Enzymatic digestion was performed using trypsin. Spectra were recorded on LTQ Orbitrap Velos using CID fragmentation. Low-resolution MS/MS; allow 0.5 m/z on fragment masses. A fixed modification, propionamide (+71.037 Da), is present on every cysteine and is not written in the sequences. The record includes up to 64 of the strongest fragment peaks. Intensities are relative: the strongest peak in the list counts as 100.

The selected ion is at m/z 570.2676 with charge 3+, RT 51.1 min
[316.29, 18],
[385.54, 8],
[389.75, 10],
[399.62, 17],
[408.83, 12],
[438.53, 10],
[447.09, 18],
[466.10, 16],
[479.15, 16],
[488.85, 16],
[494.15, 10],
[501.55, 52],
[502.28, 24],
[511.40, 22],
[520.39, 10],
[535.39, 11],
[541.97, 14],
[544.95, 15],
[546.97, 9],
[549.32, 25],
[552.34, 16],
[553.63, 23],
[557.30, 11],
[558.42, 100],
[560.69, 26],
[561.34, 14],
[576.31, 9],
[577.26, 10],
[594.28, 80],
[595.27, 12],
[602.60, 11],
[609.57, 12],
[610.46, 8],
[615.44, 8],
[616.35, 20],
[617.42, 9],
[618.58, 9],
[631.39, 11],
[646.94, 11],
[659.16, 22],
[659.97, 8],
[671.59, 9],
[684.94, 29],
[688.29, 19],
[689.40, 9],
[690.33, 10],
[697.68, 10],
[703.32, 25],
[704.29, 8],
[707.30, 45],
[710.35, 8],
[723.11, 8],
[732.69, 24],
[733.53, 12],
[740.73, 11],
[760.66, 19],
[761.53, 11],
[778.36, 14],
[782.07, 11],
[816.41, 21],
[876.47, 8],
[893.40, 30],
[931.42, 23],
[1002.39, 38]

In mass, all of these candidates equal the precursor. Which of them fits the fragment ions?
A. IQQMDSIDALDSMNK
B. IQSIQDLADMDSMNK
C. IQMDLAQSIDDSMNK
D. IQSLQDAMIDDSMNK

A

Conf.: 99%
What each peak is:
479.15 → y4
594.28 → y5 +D
707.30 → y6 +L
778.36 → y7 +A
389.75 → y7++
893.40 → y8 +D
703.32 → b6
816.41 → b7 +I
408.83 → b7++
931.42 → b8 +D
1002.39 → b9 +A
501.55 → b9++
558.42 → b10++ +L
782.07 → b14++
577.26 → y5-NH3
690.33 → y6-NH3
595.27 → y5 isotope
704.29 → b6 isotope